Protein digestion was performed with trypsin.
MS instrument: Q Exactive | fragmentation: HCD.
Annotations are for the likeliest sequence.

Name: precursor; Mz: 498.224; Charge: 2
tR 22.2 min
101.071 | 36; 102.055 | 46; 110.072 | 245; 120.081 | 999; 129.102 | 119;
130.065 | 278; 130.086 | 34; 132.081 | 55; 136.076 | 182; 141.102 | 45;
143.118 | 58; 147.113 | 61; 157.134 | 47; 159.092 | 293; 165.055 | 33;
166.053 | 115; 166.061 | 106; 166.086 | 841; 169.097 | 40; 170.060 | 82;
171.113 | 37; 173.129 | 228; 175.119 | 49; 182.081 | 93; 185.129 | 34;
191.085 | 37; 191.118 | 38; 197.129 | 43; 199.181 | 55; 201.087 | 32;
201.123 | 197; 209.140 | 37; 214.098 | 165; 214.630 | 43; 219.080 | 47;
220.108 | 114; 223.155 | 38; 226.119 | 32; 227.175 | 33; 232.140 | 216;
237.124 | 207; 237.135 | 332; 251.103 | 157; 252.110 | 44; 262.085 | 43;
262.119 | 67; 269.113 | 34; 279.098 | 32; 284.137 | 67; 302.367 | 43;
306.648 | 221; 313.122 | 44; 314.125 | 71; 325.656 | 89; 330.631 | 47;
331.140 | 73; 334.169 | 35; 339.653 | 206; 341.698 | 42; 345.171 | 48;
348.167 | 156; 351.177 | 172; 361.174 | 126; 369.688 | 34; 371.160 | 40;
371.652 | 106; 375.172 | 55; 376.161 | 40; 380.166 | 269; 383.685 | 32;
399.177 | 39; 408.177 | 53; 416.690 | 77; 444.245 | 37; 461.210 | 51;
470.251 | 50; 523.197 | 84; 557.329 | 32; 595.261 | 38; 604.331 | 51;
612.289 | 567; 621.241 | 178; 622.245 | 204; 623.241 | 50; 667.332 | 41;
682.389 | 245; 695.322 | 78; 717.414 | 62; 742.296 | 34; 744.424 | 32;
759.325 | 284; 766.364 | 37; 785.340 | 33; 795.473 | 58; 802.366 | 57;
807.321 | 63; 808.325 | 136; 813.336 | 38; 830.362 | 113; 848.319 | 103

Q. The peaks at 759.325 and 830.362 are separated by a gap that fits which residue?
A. The separation is 71.037, consistent with alanine (A) at residue mass 71.037.

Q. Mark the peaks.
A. 166.086 -> y1 +F; 237.124 -> y2 +A; 237.135 -> b2 +VH; 351.177 -> b3 +N; 612.289 -> b5 +FN; 306.648 -> b5++; 759.325 -> b6 +M(+15.99); 380.166 -> b6++; 830.362 -> b7 +A; 595.261 -> b5-NH3; 695.322 -> b6-CH4SO; 742.296 -> b6-NH3; 371.160 -> b6-H2O++; 371.652 -> b6-NH3++; 766.364 -> b7-CH4SO; 813.336 -> b7-NH3; 209.140 -> a2; 802.366 -> a7; 191.085 -> internal M(+15.99)A-CO; 219.080 -> internal M(+15.99)A; 252.110 -> internal HN; 262.085 -> internal NM(+15.99); 262.119 -> internal NF; 376.161 -> internal NFN; 399.177 -> internal HNF; 523.197 -> internal NFNM(+15.99); 110.072 -> immonium H; 120.081 -> immonium F

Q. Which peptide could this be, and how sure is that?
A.
- VHNFNM(+15.99)AF (highly likely)

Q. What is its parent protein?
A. VacJ family lipoprotein (C3928_09275, A0A2S6EYI8), residues 37 to 44; number of other genes with the same peptide: 4.

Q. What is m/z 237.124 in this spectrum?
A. Peak at m/z 237.124, assigned y2: the last 2 residues (AF), charge 1+.